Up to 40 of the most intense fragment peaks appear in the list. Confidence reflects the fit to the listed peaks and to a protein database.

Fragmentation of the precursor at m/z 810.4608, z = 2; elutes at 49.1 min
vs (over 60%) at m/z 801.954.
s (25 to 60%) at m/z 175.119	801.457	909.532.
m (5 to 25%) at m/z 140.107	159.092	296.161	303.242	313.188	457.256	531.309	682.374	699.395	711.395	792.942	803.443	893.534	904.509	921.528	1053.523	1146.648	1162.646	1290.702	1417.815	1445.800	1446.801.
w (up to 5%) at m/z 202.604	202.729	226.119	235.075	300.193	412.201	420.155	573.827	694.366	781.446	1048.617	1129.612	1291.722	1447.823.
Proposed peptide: QK(prop)QNRPIPQWIR (40%)
Observed mass: 1618.907 Da
Peak annotations: {"801.954": "precursor-NH3++", "801.457": "precursor-H2O++", "175.119": "y1+", "909.532": "y7+", "699.395": "y5+", "921.528": "b7+", "1417.815": "a11+", "682.374": "y5-NH3+", "1146.648": "b9+", "904.509": "b7-NH3+", "1446.801": "b11+ M+1", "313.188": "b2+", "159.092": "W immonium", "893.534": "a7+", "1445.800": "b11+", "711.395": "b5+", "296.161": "b2-NH3+", "1290.702": "y10-NH3+", "1162.646": "y9-NH3+", "457.256": "y3-NH3+", "226.119": "internal PQ", "694.366": "b5-NH3+", "412.201": "internal PQW", "1129.612": "b9-NH3+", "573.827": "b9++", "1048.617": "y8-NH3+"}

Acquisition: The origin of the sample is Homo sapiens. Sample conditions: strain: U2OS; material: cells (histone gel bands from total extract). Digested with trypsin. Fragmentation by HCD; spectra measured on Q Exactive HF.